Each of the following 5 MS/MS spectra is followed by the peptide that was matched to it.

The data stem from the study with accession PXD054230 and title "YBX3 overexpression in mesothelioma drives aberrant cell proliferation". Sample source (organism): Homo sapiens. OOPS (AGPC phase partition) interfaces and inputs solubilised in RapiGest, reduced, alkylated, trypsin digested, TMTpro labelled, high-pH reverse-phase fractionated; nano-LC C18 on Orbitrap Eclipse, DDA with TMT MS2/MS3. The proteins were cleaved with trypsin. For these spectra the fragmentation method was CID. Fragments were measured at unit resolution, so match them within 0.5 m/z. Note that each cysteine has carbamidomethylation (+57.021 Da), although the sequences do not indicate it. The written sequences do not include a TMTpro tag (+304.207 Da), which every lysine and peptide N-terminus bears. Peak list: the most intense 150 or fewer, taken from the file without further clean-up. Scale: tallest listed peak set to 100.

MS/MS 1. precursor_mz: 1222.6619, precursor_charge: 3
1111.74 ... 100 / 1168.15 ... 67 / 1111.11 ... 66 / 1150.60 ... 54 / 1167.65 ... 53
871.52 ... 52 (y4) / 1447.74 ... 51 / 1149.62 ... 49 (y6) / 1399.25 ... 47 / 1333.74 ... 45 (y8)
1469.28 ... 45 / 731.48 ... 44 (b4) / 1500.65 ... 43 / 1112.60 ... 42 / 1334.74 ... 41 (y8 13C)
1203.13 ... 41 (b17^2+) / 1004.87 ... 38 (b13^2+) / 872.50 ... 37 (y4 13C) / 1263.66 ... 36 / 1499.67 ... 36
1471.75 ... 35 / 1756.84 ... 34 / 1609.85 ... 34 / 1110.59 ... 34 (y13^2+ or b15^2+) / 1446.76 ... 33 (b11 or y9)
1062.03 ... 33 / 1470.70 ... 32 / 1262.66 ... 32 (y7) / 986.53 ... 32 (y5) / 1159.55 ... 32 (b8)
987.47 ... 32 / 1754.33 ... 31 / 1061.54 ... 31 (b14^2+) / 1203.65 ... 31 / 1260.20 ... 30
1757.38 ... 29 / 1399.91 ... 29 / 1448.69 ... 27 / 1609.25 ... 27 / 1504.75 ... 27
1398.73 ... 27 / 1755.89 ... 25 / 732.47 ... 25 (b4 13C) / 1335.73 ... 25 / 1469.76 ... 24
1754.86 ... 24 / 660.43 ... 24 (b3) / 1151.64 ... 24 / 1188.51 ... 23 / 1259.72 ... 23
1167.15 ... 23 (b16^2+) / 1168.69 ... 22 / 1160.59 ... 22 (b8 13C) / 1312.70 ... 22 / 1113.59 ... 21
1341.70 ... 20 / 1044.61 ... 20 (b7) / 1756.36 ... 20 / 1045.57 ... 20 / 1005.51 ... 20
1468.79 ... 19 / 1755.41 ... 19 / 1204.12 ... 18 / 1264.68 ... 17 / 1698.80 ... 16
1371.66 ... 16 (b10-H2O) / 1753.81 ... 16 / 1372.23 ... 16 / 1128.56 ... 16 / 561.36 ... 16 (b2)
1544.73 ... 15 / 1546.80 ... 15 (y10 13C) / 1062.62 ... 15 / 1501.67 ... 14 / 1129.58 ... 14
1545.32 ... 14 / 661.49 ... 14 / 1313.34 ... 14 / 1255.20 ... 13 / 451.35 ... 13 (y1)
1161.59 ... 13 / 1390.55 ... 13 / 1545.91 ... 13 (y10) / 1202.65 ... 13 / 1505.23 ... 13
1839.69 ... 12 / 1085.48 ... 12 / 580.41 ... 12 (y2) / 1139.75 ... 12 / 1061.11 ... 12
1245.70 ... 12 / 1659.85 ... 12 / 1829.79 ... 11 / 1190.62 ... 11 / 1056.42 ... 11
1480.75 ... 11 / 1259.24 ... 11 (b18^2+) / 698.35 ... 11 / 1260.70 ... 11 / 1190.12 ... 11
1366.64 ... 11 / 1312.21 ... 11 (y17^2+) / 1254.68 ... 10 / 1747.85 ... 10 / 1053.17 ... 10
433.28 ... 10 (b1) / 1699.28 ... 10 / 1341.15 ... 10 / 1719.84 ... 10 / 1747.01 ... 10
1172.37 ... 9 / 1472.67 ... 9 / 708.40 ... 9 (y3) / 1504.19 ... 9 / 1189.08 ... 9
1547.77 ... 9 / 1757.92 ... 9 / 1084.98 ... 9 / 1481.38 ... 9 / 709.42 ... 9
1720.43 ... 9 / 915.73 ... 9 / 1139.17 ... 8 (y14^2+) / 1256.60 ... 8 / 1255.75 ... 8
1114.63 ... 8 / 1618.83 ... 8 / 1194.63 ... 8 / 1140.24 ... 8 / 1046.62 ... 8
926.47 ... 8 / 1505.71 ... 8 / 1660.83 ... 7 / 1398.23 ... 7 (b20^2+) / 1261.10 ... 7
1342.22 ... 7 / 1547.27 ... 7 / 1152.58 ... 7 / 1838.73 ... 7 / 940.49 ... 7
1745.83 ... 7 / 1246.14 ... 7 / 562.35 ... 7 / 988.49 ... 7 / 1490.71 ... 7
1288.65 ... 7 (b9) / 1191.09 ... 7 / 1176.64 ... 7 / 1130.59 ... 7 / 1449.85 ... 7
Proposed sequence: QQVAPTDDETGKELVLALYDYQEK (99%)
Calculated monoisotopic mass: 3664.9658 Da | Explained intensity: 27% | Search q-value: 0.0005 | Neutral mass: 3664.964 Da

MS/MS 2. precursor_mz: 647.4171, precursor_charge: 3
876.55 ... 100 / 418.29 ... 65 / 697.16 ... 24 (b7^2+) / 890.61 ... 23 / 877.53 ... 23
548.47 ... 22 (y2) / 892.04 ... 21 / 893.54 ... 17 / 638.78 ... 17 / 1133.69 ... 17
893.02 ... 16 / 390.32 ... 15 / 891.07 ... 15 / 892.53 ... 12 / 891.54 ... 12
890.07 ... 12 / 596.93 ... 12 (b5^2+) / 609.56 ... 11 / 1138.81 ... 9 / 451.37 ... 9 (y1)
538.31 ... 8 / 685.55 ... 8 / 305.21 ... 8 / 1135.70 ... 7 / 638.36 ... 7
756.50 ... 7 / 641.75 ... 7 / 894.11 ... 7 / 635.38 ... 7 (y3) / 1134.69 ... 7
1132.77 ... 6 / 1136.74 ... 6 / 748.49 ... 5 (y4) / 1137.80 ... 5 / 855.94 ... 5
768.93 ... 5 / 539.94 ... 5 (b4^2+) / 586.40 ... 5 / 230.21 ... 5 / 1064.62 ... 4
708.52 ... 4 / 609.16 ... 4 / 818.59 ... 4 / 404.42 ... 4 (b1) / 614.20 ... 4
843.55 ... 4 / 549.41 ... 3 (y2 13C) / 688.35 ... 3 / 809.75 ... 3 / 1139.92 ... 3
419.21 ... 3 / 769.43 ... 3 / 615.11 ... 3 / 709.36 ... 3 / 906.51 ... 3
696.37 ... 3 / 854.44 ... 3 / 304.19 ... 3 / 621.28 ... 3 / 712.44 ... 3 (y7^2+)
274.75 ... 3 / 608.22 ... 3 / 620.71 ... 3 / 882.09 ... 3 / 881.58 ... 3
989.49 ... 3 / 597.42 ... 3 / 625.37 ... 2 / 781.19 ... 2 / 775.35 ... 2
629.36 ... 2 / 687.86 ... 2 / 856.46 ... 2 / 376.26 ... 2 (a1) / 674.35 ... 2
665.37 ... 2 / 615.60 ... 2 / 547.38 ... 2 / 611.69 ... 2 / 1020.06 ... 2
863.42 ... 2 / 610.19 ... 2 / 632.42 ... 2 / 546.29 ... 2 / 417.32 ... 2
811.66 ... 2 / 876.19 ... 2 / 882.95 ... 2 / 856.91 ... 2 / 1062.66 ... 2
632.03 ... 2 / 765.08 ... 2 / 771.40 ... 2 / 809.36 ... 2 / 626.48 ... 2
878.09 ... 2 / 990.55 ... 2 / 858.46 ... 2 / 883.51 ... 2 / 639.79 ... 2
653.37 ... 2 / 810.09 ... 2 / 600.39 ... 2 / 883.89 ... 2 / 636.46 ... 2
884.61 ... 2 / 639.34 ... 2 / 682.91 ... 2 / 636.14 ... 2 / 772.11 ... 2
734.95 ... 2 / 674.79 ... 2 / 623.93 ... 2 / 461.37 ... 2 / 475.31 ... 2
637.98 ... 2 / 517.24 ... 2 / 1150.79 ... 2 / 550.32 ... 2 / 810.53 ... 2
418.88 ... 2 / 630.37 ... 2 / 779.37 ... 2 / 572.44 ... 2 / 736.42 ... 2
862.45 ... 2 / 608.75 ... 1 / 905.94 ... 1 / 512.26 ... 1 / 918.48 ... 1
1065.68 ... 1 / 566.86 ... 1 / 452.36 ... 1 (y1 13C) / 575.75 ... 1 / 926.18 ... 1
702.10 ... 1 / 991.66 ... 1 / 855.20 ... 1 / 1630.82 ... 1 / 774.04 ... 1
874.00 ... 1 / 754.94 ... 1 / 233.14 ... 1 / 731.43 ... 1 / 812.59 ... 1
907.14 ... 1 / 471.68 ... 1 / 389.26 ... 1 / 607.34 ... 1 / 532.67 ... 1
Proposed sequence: VIKENLSPK (90%)
Calculated monoisotopic mass: 1939.2288 Da | Explained intensity: 12% | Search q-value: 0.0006 | Neutral mass: 1939.229 Da

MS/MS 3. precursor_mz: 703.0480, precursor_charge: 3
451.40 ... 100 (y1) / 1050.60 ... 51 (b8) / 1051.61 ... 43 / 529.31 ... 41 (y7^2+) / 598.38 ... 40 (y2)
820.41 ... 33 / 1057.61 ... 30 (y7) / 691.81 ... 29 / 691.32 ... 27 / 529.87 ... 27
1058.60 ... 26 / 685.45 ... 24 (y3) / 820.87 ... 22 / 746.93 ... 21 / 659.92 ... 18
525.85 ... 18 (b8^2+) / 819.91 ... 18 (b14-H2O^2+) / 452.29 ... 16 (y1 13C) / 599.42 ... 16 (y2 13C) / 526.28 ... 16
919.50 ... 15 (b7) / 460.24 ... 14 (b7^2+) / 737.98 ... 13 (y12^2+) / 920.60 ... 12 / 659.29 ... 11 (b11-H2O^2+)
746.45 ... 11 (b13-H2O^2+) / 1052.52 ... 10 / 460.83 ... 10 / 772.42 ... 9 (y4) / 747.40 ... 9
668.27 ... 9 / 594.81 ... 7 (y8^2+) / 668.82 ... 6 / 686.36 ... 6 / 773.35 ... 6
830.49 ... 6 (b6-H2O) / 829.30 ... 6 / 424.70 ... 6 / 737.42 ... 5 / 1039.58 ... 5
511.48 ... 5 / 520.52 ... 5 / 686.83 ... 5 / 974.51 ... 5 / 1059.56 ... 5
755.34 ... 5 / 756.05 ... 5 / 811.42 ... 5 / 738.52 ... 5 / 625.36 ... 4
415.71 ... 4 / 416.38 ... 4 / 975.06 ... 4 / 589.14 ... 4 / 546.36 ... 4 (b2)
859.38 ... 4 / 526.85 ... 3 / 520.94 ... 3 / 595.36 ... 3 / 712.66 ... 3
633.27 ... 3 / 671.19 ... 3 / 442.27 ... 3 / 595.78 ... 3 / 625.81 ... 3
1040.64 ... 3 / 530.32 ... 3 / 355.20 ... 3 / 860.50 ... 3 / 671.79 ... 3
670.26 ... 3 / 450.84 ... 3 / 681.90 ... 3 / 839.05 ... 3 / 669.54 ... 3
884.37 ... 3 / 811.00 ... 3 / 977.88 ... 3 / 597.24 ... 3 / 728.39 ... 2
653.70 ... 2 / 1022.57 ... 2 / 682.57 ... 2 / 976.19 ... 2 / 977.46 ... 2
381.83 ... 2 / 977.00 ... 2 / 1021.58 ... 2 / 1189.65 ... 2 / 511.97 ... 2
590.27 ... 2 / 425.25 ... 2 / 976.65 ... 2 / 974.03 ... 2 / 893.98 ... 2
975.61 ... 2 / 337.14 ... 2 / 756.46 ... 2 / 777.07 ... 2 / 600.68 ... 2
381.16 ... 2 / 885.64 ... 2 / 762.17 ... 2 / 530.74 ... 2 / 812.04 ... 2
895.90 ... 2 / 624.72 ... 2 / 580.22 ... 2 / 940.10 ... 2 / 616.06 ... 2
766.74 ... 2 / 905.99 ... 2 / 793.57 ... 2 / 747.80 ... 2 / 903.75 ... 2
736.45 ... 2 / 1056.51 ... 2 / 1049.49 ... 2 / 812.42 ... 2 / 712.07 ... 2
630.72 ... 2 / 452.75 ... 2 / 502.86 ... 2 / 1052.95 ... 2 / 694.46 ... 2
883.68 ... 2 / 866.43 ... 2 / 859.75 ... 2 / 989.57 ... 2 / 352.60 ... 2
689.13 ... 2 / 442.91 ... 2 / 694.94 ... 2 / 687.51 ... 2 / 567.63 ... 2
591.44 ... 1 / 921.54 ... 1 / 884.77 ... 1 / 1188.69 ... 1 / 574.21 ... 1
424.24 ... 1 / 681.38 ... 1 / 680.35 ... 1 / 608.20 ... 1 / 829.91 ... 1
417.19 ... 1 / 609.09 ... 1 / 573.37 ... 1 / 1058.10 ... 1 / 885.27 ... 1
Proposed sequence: LQSAGSAMPTSSSFK (99%)
Calculated monoisotopic mass: 2106.1276 Da | Explained intensity: 42% | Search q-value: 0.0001 | Neutral mass: 2106.122 Da

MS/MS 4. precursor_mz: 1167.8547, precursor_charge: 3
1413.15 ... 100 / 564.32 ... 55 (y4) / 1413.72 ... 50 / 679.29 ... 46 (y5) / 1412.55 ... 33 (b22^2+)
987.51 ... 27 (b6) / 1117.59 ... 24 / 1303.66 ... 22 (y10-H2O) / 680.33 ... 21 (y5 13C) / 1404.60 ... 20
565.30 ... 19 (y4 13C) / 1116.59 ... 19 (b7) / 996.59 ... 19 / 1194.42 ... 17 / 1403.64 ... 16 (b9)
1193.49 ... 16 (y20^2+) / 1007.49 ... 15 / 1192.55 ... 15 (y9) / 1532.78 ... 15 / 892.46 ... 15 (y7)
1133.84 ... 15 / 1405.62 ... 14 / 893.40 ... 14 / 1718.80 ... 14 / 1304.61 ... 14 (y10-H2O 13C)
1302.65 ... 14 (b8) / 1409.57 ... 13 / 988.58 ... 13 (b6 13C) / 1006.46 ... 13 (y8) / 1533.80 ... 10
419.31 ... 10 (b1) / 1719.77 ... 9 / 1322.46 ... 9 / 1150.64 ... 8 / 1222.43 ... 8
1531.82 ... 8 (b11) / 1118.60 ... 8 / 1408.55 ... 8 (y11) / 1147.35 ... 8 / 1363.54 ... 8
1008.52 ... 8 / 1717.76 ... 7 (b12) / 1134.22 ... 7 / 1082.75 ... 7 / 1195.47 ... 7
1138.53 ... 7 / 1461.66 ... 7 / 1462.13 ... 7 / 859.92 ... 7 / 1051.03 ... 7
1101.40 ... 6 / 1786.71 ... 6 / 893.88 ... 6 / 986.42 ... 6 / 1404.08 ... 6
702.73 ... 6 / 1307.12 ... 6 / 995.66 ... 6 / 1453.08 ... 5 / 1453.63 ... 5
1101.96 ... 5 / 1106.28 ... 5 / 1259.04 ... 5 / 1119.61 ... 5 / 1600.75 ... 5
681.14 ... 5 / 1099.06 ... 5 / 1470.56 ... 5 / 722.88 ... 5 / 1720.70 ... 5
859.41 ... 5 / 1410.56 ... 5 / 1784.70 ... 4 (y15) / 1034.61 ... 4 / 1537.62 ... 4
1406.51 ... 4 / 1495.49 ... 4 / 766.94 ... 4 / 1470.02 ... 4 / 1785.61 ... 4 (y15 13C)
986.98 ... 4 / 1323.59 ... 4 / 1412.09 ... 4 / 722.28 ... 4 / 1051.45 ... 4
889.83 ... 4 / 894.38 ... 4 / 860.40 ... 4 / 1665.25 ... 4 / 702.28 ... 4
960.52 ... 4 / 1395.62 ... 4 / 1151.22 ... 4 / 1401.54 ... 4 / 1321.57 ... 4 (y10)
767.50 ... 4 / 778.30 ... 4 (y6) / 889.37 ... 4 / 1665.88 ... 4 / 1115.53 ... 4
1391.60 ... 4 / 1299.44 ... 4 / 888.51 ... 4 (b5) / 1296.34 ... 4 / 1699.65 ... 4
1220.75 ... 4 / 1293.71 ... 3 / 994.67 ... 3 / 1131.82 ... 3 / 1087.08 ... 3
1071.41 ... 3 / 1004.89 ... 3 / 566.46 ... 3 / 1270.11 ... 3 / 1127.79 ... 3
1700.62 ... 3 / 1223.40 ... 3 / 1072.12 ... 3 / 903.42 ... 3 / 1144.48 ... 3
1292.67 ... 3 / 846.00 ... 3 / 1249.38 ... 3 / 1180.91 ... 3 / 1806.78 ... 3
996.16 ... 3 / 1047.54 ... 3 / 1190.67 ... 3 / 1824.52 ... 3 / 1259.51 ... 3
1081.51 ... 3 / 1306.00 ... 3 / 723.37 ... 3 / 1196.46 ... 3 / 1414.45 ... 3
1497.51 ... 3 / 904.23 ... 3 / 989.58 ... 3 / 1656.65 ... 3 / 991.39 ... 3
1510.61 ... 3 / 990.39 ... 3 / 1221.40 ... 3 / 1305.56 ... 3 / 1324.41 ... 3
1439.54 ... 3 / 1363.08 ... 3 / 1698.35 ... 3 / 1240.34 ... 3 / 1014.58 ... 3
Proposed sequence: NPWGEVEWTGAWSDSSSEWNNVDPYER (99%)
Calculated monoisotopic mass: 3500.5506 Da | Explained intensity: 33% | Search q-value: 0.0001 | Neutral mass: 3500.542 Da

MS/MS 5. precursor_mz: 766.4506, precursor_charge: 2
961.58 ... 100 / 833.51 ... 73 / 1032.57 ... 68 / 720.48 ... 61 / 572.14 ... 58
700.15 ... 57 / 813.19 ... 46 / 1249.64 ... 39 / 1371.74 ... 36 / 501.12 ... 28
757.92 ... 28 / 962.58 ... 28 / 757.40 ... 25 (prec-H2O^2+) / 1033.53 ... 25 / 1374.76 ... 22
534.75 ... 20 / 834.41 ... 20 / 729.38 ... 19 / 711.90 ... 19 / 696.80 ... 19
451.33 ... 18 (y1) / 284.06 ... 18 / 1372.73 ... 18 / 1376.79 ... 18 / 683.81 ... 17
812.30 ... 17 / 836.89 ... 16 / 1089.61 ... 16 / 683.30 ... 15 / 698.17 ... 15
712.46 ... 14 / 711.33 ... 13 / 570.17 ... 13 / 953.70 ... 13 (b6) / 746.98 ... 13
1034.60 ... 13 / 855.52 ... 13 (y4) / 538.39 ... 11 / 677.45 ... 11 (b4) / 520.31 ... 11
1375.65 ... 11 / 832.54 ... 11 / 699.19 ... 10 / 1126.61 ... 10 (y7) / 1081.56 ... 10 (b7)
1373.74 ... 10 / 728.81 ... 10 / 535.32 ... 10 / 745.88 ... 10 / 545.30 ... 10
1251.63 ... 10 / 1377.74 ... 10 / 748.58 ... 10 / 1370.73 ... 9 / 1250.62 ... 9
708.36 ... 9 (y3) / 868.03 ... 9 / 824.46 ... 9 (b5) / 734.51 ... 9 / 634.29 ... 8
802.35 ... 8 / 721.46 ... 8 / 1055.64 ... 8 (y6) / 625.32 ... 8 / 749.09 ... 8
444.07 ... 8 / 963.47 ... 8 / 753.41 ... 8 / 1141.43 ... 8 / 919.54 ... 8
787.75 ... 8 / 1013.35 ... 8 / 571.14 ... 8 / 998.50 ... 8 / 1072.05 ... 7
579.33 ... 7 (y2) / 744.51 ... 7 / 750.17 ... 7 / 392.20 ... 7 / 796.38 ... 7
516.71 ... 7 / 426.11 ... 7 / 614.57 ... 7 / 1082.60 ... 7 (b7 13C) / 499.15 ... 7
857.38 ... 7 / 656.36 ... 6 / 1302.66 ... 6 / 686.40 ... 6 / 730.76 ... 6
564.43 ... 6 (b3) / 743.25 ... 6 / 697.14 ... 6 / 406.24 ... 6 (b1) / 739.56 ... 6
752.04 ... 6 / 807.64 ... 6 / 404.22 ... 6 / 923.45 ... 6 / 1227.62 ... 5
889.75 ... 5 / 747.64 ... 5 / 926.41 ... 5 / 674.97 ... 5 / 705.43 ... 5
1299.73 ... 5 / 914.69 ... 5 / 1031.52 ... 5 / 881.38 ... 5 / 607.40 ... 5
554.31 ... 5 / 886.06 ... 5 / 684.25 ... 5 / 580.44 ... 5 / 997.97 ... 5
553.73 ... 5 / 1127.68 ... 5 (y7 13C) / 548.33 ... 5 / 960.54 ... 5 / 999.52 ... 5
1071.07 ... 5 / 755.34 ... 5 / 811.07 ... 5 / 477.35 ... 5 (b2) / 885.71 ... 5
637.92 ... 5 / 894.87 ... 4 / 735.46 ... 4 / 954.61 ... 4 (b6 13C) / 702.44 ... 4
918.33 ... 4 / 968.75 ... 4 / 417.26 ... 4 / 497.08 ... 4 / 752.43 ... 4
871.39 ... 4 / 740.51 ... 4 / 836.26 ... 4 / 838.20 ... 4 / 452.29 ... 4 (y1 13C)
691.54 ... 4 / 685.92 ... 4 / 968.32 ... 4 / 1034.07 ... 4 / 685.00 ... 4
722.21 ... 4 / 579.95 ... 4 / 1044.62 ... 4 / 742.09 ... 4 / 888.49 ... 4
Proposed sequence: TASLFEQK (90%)
Calculated monoisotopic mass: 1530.8903 Da | Explained intensity: 10% | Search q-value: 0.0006 | Neutral mass: 1530.887 Da